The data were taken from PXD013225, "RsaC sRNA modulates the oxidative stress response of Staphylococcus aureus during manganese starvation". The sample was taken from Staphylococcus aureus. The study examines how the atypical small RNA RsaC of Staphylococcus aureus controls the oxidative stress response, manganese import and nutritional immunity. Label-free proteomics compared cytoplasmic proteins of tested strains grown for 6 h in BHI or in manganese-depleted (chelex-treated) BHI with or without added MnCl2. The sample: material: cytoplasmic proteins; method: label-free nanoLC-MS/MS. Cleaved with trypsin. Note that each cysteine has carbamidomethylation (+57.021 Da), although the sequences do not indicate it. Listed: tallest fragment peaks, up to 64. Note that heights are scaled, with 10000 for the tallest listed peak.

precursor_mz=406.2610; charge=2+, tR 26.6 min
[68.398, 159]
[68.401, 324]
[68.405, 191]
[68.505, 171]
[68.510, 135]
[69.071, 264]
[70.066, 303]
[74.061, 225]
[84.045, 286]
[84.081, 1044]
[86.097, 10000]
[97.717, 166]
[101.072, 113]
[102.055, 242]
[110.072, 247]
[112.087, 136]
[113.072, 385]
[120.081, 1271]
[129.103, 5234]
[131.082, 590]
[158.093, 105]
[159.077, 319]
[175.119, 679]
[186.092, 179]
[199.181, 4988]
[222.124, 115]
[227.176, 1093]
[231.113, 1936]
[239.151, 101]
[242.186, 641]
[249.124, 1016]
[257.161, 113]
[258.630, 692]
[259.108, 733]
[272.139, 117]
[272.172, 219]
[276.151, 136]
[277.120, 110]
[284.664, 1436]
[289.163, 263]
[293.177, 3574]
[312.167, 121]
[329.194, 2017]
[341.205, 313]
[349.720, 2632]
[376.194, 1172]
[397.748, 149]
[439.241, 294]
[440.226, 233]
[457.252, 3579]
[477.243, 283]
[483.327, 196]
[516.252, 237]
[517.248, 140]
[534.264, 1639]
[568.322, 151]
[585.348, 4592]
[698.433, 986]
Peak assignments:
  70.066 immonium P
  84.045 immonium Q-NH3
  84.081 immonium K-NH3
  86.097 immonium L/I
  101.072 immonium Q
  112.087 immonium R-NH3
  158.093 y1-NH3
  175.119 y1
  199.181 a2
  227.176 b2
  242.186 internal LK
  257.161 internal KQ
  272.172 y2
  284.664 y5-NH3^2
  293.177 y5^2
  312.167 y3-NH3
  329.194 y3
  341.205 y6-NH3^2
  349.720 y6^2
  397.748 prec-NH3^2
  439.241 y4-H2O
  440.226 y4-NH3
  457.252 y4
  483.327 b4
  568.322 y5-NH3
  585.348 y5
  698.433 y6
Interpretation: ILKQGPR
Chance of being right: 0.99
Calculated monoisotopic mass: 810.5076 Da; Mass error: -0.2 ppm; Intensity explained: 68%; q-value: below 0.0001; Protein: Large ribosomal subunit protein bL17 (rplQ, Q99S46); Location: 103-109; Species: Staphylococcus aureus; Residues whose order the peaks leave open: none